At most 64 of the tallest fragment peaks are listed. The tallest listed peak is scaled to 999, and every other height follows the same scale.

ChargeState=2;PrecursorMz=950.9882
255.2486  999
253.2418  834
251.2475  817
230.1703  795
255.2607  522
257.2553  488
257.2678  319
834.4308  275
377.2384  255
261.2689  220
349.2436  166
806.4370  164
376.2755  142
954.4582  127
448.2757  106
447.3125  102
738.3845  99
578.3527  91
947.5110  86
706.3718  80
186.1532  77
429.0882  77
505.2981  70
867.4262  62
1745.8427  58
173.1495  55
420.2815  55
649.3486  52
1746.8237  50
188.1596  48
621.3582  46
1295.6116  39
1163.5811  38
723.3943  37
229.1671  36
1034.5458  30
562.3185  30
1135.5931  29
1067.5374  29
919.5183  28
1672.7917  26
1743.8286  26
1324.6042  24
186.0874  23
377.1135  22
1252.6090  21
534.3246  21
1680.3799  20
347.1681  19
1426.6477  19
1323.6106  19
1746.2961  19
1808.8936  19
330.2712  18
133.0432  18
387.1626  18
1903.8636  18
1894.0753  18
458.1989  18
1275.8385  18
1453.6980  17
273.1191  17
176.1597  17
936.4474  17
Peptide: (+229.16)-FAGGSGQISEC(+57.02)MAK(+229.16) (confidence 99%)
Mass error: +1.6 ppm | Explained intensity: 39% | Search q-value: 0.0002 | Taxon: Cyprinodon variegatus | Measured neutral mass: 1899.962 Da | Stretches of unproven order: none
Interpreted peaks:
255.2486  999 ?
253.2418  834 ?
251.2475  817 ?
230.1703  795 tag ion
255.2607  522 ?
257.2553  488 ?
257.2678  319 ?
834.4308  275 b(7)
377.2384  255 b(1)
261.2689  220 ?
349.2436  166 a(1)
806.4370  164 a(7)
376.2755  142 y(1)
954.4582  127 y(6)
448.2757  106 b(2)
447.3125  102 y(2)
738.3845  99 y(4)
578.3527  91 y(3)
947.5110  86 b(8)
706.3718  80 b(6)
186.1532  77 ?
429.0882  77 ?
505.2981  70 b(3)
867.4262  62 y(5)
1745.8427  58 ?
173.1495  55 ?
420.2815  55 a(2)
649.3486  52 b(5)
1746.8237  50 ?
188.1596  48 ?
621.3582  46 a(5)
1295.6116  39 ?
1163.5811  38 b(10)
723.3943  37 ?
229.1671  36 ?
1034.5458  30 b(9)
562.3185  30 b(4)
1135.5931  29 a(10)
1067.5374  29 y(7)
919.5183  28 a(8)
1672.7917  26 ?
1743.8286  26 ?
1324.6042  24 b(11) isotope
186.0874  23 AGG internal
377.1135  22 SEC(+57.02) internal
1252.6090  21 ?
534.3246  21 a(4)
1680.3799  20 ?
347.1681  19 ?
1426.6477  19 ?
1323.6106  19 b(11)
1746.2961  19 ?
1808.8936  19 ?
330.2712  18 ?
133.0432  18 immonium C(cam)
387.1626  18 ?
1903.8636  18 ?
1894.0753  18 ?
458.1989  18 ?
1275.8385  18 ?
1453.6980  17 y(12)
273.1191  17 SGQ internal
176.1597  17 ?
936.4474  17 y(6)-H2O

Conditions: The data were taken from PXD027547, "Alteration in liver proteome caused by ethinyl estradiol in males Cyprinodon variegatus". Biological source: Cyprinodon variegatus. Recorded for this sample: run type: fraction series; material: liver; sex: male; TMT mix: 5 ethinyl estradiol 100 ng/L pools and 5 solvent control (DMSO) pools; time: 7 days exposure. The digesting enzyme was trypsin. Instrument for these spectra: LTQ Orbitrap Elite.